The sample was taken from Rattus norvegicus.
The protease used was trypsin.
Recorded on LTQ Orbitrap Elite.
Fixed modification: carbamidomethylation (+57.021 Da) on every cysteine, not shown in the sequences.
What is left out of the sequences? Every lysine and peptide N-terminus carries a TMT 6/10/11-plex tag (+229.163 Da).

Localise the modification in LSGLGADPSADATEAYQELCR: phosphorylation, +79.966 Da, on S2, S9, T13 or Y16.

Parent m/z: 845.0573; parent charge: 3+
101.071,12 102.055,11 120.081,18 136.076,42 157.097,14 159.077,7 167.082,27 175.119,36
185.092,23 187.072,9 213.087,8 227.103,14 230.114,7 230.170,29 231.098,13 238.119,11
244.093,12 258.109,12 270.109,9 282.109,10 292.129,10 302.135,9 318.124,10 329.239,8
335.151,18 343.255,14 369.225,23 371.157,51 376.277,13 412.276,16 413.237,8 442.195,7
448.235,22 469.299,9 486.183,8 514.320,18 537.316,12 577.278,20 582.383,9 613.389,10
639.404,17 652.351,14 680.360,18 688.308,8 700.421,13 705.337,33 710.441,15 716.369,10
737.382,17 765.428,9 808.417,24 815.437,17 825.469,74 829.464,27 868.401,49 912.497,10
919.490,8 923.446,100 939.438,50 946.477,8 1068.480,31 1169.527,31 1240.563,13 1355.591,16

The position is S2, as in LS[Phospho]GLGADPSADATEAYQELCR. The fragment evidence, b4+ at 680.360, b6+ at 808.417 and b7+ at 923.446, agrees with S2 but not with S9. Placement on S2 fits b6+ at 808.417, b7+ at 923.446 and y9+ at 1169.527; placement on T13 does not. On the basis of y6+ at 868.401, b7+ at 923.446 and y7+ at 939.438, the site that fits is S2, not Y16.

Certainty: 99%
Peak annotations: 923.446 b7+; 825.469 b7-H3PO4+; 371.157 internal-ADPS; 939.438 y7+; 868.401 y6+; 136.076 imm(Y); 175.119 y1+; 705.337 y5+; 1068.480 y8+; 1169.527 y9+; 230.170 tag ion; 167.082 internal-PS-H2O; 808.417 b6+; 185.092 internal-PS; 448.235 y3+; 577.278 y4+; 680.360 b4+; 335.151 y2+; 737.382 b5+; 639.404 b5-H3PO4+; 1355.591 y11+; 412.276 b2-H3PO4+; 710.441 b6-H3PO4+; 157.097 internal-PS-CO; 343.255 b1+; 1240.563 y10+; 231.098 internal-TE; 244.093 internal-GAD; 258.109 internal-QE; 101.071 imm(Q); 102.055 imm(E); 318.124 y2-NH3+; 292.129 internal-YQ; 582.383 b4-H3PO4+; 469.299 b3-H3PO4+; 187.072 internal-AD; 302.135 internal-ATE; 688.308 y5-NH3+; 213.087 internal-DP; 159.077 internal-SA; 230.114 internal-QE-CO; 442.195 internal-PSADA